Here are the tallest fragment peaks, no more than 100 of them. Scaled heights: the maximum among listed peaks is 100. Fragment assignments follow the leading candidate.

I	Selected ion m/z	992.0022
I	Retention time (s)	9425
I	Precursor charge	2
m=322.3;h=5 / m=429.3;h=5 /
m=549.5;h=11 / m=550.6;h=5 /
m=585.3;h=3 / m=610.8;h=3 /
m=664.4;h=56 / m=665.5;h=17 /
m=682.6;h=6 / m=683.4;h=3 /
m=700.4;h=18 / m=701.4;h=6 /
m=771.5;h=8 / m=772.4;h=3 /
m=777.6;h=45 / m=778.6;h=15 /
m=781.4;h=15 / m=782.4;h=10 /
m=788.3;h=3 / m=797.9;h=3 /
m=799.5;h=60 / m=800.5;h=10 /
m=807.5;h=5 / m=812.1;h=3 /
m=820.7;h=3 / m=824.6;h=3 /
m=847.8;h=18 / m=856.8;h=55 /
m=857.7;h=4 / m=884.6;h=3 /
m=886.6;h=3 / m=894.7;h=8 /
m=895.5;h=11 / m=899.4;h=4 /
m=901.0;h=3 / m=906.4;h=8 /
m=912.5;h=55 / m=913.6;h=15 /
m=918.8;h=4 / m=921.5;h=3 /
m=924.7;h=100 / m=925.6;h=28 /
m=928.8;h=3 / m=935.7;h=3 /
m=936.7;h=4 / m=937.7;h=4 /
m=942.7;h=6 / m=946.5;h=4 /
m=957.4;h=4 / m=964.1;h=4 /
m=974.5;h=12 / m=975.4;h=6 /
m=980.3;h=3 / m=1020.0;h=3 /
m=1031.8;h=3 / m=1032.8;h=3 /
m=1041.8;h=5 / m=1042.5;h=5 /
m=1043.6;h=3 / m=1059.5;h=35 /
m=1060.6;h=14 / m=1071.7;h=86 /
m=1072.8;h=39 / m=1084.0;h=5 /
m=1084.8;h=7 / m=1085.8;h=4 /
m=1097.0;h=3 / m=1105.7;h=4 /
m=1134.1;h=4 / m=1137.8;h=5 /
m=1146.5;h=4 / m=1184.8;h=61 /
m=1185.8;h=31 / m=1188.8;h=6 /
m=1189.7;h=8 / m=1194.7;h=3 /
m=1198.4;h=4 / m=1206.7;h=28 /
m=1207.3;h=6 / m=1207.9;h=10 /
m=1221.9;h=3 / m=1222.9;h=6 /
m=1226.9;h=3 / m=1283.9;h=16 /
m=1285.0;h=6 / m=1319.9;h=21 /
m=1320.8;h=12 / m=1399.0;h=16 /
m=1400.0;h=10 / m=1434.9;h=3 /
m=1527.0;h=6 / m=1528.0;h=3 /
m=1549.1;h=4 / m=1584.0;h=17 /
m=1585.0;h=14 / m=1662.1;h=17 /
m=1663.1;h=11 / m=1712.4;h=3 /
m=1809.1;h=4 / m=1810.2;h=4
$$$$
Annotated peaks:
| m/z | ion |
|---|---|
| 322.3 | y2 +FR |
| 549.5 | y4 +NI |
| 664.4 | y5 +D |
| 777.6 | y6 +I |
| 924.7 | y7 +F |
| 1071.7 | y8 +F |
| 1184.8 | y9 +L |
| 1283.9 | y10 +V |
| 1399.0 | y11 +D |
| 1527.0 | y12 +Q |
| 1584.0 | y13 +G |
| 856.8 | y14++ +Q |
| 906.4 | y15++ +V |
| 585.3 | b5 |
| 700.4 | b6 +D |
| 799.5 | b7 +V |
| 912.5 | b8 +L |
| 1059.5 | b9 +F |
| 1206.7 | b10 +F |
| 1319.9 | b11 +I |
| 1434.9 | b12 +D |
| 1549.1 | b13 +N |
| 1662.1 | b14 +I |
| 1809.1 | b15 +F |
| 847.8 | y14-H2O++ |
| 682.6 | b6-H2O |
| 781.4 | b7-H2O |
| 894.7 | b8-H2O |
| 895.5 | b8-NH3 |
| 1041.8 | b9-H2O |
| 1042.5 | b9-NH3 |
| 1188.8 | b10-H2O |
| 1189.7 | b10-NH3 |
| 429.3 | a4 |
| 771.5 | a7 |
| 884.6 | a8 |
| 550.6 | y4 iso1 |
| 665.5 | y5 iso1 |
| 701.4 | b6 iso1 |
| 778.6 | y6 iso1 |
| 800.5 | b7 iso1 |
| 913.6 | b8 iso1 |
| 925.6 | y7 iso1 |
| 1043.6 | b9-NH3 iso1 |
| 1060.6 | b9 iso1 |
| 1072.8 | y8 iso1 |
| 1185.8 | y9 iso1 |
| 1285.0 | y10 iso1 |
| 1320.8 | b11 iso1 |
| 1400.0 | y11 iso1 |
| 1528.0 | y12 iso1 |
| 1585.0 | y13 iso1 |
| 1663.1 | b14 iso1 |
| 1810.2 | b15 iso1 |
Candidate: [Carbamidomethyl]-DVQGQDVLFFIDNIFR
Confidence: 30%
Competing matches: D[Carbamidomethyl]VQGQDVLFFIDNIFR (20%)
The fragments leave the site open.
Neutral mass: 1981.990 Da

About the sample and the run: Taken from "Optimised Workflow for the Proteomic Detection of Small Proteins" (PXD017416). The sample comes from Bacillus subtilis subsp. subtilis str. 168. Experimental condition: strain: 168 trp+; material: cells; extract: trypsin digest; method: LTQ Orbitrap Elite, CID. Peptides were generated by digestion with trypsin. Fragmentation was carried out by CID. Fragments were measured at unit resolution, so match them within 0.5 m/z.